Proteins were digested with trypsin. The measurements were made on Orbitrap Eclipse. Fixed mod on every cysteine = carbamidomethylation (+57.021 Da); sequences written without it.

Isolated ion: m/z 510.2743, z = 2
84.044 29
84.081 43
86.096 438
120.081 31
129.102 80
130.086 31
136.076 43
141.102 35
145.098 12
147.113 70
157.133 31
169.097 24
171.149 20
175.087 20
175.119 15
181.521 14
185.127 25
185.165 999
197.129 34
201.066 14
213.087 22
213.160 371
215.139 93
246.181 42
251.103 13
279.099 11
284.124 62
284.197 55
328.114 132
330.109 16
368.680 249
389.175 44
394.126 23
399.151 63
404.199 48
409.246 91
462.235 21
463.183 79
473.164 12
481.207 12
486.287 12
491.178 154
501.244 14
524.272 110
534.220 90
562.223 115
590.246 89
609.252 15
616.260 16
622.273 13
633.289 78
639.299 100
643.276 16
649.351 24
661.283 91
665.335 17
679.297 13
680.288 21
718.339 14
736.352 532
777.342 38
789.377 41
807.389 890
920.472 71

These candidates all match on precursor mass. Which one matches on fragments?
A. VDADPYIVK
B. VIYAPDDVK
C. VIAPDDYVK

Best fit: C
Count the b and y ions that match: 4 for A, 6 for B and 12 for C.

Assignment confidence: near certain, 99%
Marked peaks: 84.081 imm(K-NH3); 86.096 imm(L/I); 129.102 y1-H2O+; 130.086 y1-NH3+; 136.076 imm(Y); 141.102 int(AP-CO); 147.113 y1+; 157.133 int(IA-CO); 169.097 int(AP); 185.127 int(IA); 185.165 a2+; 213.087 int(PD); 213.160 b2+; 246.181 y2+; 251.103 int(DY-CO); 279.099 int(DY); 284.124 int(APD); 284.197 b3+; 328.114 int(PDD); 368.680 y6++; 394.126 int(DDY); 399.151 int(APDD); 404.199 y7++; 409.246 y3+; 491.178 int(PDDY); 524.272 y4+; 590.246 int(PDDYV); 622.273 y5-NH3+; 639.299 y5+; 718.339 y6-H2O+; 736.352 y6+; 789.377 y7-H2O+; 807.389 y7+; 920.472 y8+